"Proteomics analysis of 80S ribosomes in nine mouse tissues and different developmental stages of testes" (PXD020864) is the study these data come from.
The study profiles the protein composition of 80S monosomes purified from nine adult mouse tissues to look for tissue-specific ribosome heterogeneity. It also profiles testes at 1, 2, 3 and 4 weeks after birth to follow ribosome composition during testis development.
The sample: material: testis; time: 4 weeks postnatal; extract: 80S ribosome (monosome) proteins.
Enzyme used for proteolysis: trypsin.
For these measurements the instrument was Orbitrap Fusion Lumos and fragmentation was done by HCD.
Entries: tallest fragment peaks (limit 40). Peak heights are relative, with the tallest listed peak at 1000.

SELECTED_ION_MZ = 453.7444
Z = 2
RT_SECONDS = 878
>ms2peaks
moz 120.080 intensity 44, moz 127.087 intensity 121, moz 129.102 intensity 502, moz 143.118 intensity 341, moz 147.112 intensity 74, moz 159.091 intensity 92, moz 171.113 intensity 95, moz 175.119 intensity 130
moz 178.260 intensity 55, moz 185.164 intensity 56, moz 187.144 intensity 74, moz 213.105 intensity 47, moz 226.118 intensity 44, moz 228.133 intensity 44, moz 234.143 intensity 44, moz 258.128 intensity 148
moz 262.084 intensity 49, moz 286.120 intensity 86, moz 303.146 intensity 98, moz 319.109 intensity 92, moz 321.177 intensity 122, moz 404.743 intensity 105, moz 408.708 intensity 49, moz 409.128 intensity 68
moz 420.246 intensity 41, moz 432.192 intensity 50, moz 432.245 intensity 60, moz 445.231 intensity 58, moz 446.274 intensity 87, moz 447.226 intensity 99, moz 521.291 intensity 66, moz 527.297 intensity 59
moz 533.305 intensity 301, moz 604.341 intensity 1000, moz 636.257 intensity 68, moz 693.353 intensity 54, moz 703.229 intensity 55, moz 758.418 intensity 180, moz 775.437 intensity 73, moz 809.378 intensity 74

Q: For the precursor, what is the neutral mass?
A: The neutral mass is 905.474 Da, from (m/z − 1.00728) × 2.

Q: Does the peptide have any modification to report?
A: Yes, record carbamylation on K2.

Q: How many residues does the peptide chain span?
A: 8 residues in total.

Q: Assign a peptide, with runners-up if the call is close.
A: MK[Carbamyl]ASGTLR, 85%; [Carbamyl]-MKASGTLR, 5%
The peaks do not settle the modification site.

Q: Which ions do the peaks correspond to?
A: 175.12: y1, 446.27: y4, 533.31: y5, 604.34: y6, 775.44: y7, 303.15: b2, 758.42: y7-NH3, 286.12: b2-NH3, 445.23: p-NH3(2+)

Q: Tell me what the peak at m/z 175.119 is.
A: The peak at m/z 175.119 is assigned to y1, which represents the last residue (R), charge 1+.

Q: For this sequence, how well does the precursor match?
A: The m/z calculates to 453.7449, so the error is -1.1 ppm.

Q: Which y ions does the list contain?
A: y1, y4, y5, y6 and y7.

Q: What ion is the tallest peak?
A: That's y6 at m/z 604.341, in other words the last 6 residues (ASGTLR), charge 1+.